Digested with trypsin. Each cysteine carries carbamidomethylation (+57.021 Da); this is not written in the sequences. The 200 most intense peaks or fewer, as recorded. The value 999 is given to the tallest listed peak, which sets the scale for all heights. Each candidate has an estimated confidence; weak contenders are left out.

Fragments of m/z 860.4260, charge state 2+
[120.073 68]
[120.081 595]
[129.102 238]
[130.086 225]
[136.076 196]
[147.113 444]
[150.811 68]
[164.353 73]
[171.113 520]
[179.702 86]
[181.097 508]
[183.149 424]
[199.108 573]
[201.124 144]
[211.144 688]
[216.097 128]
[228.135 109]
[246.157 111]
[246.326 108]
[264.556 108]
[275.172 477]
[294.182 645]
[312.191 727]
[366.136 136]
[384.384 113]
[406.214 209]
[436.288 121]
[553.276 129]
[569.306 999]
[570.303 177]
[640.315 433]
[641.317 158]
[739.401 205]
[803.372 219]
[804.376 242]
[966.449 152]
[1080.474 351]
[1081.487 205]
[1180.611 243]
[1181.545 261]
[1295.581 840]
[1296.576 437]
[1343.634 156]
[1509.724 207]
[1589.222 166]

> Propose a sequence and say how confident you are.
- IPTINTNYYSFMGAK | near certain

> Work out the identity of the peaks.
147.11 -> y1; 275.17 -> y3; 406.21 -> y4; 553.28 -> y5; 640.32 -> y6; 803.37 -> y7; 966.45 -> y8; 1080.47 -> y9; 1181.55 -> y10; 1295.58 -> y11; 1509.72 -> y13; 211.14 -> b2; 312.19 -> b3; 129.10 -> y1-H2O; 130.09 -> y1-NH3; 201.12 -> y2-NH3; 294.18 -> b3-H2O; 183.15 -> a2; 171.11 -> internal PT-CO; 181.10 -> internal PT-H2O; 199.11 -> internal PT; 216.10 -> internal NT; 228.14 -> internal IN; 120.08 -> F immonium; 136.08 -> Y immonium; 641.32 -> y6+i; 1081.49 -> y9+i; 1296.58 -> y11+i